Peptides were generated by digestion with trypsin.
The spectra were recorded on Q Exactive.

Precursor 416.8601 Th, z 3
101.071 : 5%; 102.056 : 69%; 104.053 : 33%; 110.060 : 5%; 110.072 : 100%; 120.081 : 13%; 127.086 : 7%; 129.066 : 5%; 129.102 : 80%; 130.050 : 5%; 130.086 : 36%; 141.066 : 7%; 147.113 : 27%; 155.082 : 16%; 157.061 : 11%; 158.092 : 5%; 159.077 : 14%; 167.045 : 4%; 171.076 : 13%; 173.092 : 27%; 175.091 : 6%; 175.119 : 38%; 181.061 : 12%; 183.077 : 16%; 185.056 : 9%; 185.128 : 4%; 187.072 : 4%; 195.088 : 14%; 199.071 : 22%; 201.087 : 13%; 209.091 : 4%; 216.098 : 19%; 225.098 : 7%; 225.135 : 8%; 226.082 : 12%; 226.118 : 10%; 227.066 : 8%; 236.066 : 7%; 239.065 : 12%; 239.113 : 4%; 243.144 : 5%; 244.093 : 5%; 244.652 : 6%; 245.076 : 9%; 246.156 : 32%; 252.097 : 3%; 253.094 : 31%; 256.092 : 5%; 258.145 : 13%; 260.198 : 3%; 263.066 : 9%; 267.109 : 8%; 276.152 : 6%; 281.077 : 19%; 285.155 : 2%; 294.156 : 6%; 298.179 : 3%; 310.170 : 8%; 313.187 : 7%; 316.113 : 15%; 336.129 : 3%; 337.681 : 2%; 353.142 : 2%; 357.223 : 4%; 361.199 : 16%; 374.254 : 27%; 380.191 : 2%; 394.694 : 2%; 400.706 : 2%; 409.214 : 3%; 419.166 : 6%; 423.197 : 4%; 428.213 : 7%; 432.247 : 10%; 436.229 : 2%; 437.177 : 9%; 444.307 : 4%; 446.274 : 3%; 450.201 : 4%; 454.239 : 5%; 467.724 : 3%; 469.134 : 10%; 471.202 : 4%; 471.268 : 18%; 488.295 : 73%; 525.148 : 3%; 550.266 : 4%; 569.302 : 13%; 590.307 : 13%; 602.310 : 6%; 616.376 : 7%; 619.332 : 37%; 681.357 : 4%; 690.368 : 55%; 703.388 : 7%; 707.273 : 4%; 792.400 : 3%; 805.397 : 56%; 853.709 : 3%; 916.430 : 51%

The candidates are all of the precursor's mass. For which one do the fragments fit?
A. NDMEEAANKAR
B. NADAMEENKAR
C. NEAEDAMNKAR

Selected: C, NEAEDAMNKAR. Matched b and y fragment ions: 5 for A, 5 for B and 11 for C.

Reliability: almost certain
Fragment matches: y1 (175.119); y2 (246.156); y3 (374.254); y4 (488.295); y4++ (244.652); y5 (619.332); y5++ (310.170); y6 (690.368); y7 (805.397); y8++ (467.724); b2 (244.093); y1-NH3 (158.092); y3-NH3 (357.223); y4-NH3 (471.268); y5-NH3 (602.310); y7-NH3++ (394.694); y8-H2O (916.430); b2-H2O (226.082); b2-NH3 (227.066); a2 (216.098); int(AED) (316.113); imm E (102.056); imm M (104.053)